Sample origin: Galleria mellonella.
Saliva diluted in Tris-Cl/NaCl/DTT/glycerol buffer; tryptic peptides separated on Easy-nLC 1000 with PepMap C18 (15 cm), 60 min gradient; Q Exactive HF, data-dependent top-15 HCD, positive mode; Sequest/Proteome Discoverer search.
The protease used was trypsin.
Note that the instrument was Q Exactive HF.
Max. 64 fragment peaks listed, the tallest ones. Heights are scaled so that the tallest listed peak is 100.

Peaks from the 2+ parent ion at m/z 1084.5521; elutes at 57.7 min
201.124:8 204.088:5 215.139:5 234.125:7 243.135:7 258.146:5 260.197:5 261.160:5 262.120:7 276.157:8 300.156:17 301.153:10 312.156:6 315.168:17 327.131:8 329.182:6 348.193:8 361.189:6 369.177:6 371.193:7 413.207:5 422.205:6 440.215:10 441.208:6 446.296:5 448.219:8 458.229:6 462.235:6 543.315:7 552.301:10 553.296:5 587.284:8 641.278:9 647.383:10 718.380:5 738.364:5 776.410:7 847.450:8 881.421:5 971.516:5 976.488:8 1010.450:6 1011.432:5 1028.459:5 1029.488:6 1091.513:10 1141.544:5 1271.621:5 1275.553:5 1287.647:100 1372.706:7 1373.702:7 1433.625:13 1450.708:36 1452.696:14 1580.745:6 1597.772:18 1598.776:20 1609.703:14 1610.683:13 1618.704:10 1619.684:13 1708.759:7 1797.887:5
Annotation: 1287.647 is y(12), 1450.708 is y(13), 1598.776 is y(14) isotope, 1597.772 is y(14), 300.156 is b(3), 440.215 is b(5)-H2O, 647.383 is y(6), 301.153 is internal NSV, 1091.513 is y(10), 641.278 is internal PVDEAE, 976.488 is y(9), 201.124 is internal SL, 587.284 is y(11)-NH3++, 348.193 is internal SLF, 847.450 is y(8), 543.315 is y(5)-NH3, 243.135 is b(2), 776.410 is y(7), 371.193 is b(4), 458.229 is b(5), 329.182 is internal GASL, 312.156 is internal PVD, 1580.745 is y(14)-NH3, 215.139 is a(2), 718.380 is b(7), 260.197 is y(2), 446.296 is y(4), 1797.887 is y(16), 261.160 is internal LF, 553.296 is b(6)-H2O
Peptide matches:
1. LEGASLFYPVDEAESNSVIK, probability 0.90
Modifications: none
Chemical formula: C97H150N22O34
Calculated monoisotopic mass: 2167.0685 Da
Mass error: +9.8 ppm
Bond coverage: 14 of 19
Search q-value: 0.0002
Protein: Macrophage mannose receptor 1-like isoform X1 (LOC113517486, A0A6J1WR45)
Species: Galleria mellonella
Observed mass: 2167.090 Da